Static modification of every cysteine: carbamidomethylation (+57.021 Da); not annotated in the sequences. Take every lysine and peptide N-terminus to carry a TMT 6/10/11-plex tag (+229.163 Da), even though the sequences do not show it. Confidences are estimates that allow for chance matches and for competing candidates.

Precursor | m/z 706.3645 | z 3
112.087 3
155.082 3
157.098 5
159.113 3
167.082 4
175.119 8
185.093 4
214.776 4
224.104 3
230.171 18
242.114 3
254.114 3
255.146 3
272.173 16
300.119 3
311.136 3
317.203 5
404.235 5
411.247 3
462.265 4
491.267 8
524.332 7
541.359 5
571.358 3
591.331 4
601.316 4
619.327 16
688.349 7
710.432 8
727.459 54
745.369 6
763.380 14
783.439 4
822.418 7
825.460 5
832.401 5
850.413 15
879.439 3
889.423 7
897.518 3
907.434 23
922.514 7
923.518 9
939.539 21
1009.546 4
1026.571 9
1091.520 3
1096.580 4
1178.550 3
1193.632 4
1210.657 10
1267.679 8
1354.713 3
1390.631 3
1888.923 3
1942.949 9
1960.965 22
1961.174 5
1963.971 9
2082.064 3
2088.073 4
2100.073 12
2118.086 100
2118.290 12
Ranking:
1. SSSQSGSGPSSPDSVLRPR, probability 99%
Calculated mass: 2116.0712 Da; Mass error: +0.2 ppm; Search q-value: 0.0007; Source protein: Leucine-rich repeat and calponin homology domain-containing protein 4 (LRCH4, O75427); Residues: 511-529; Taxon: Homo sapiens; Order not shown by the fragments: S5-G6, P9-S10, P12-D13, S14-V15, L16-R17
Peak labels:
112.087  Imm-R-NH3
155.082  int. GP
157.098  int. PS-CO
167.082  int. PS-H2O
175.119  y1
185.093  int. PS
224.104  int. SGP-H2O
230.171  intact tag
242.114  int. SGP
255.146  y2-NH3
272.173  y2
300.119  int. SPD
317.203  b1
404.235  b2
411.247  y3-NH3
491.267  b3
524.332  y4-NH3
541.359  y4
591.331  a4
601.316  b4-H2O
619.327  b4
688.349  b5-H2O
710.432  y6-NH3
727.459  y6
745.369  b6-H2O
763.380  b6
822.418  a7
825.460  y7-NH3
832.401  b7-H2O
850.413  b7
879.439  a8
889.423  b8-H2O
907.434  b8
922.514  y8-NH3
939.539  y8
1009.546  y9-NH3
1026.571  y9
1091.520  b10
1096.580  y10-NH3
1178.550  b11
1193.632  y11-NH3
1210.657  y11
1267.679  y12
1354.713  y13
1390.631  b13

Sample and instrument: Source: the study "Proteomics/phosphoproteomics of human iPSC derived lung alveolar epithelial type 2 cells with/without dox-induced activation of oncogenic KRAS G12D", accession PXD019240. In terms of species, the sample is from Homo sapiens. Conditions of this sample: strain: iPSC line with NKX2-1 GFP and SFTPC tdTomato reporters; material: iPSC-derived alveolar epithelial type 2 cells; genotype: doxycycline-inducible KRAS G12D in AAVS1; extract: whole proteome; tmt mix: doxycycline vs vehicle. The peptides come from proteins digested with trypsin. Instrument used: Q Exactive HF-X. Peaks come from MaxQuant's processed lists, in which most multiply charged fragments are given as 1+.